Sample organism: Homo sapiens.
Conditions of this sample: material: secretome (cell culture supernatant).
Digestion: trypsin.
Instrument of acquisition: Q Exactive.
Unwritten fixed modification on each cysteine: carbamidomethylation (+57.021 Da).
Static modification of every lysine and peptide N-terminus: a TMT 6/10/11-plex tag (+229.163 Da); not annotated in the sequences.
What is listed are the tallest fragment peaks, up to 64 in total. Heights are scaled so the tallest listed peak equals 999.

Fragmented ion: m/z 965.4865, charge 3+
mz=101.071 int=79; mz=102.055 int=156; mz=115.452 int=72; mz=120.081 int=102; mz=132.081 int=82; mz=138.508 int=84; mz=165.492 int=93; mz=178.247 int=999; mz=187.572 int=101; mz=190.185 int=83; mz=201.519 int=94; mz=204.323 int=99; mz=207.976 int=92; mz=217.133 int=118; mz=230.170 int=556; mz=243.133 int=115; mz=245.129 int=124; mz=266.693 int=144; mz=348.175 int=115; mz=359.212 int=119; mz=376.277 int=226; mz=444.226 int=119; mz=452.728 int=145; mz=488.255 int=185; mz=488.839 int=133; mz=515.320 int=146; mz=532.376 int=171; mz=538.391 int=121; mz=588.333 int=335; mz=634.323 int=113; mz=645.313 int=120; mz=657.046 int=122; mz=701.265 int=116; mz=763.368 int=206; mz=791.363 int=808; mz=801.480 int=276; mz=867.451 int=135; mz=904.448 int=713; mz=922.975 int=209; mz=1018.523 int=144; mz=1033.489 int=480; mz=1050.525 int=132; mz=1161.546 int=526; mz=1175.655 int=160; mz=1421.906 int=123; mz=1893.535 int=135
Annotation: Imm-Q at 101.071 | Imm-E at 102.055 | Imm-F at 120.081 | int PF-28 at 217.133 | tag ion at 230.170 | int EL at 243.133 | int PF at 245.129 | y2(2+) at 266.693 | b1 at 359.212 | y1 at 376.277 | int QPFA at 444.226 | b2 at 488.255 | y2 at 532.376 | y9(2+) at 588.333 | a5 at 763.368 | b5 at 791.363 | y5 at 801.480 | y14(2+) at 867.451 | b6 at 904.448 | y15-17(2+) at 922.975 | b7 at 1033.489 | b8 at 1161.546 | y9 at 1175.655
Candidate sequences:
#1 EESSELEQPFAQDTSSVGPDRK | 0.90
Formula: C117[13C]8H198N30[15N]2O46 | Monoisotopic mass: 2893.4347 Da | Explained intensity: 64% | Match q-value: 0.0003 | Order not shown by the fragments: S3-E5, P9-D13, T14-V17, G18-D20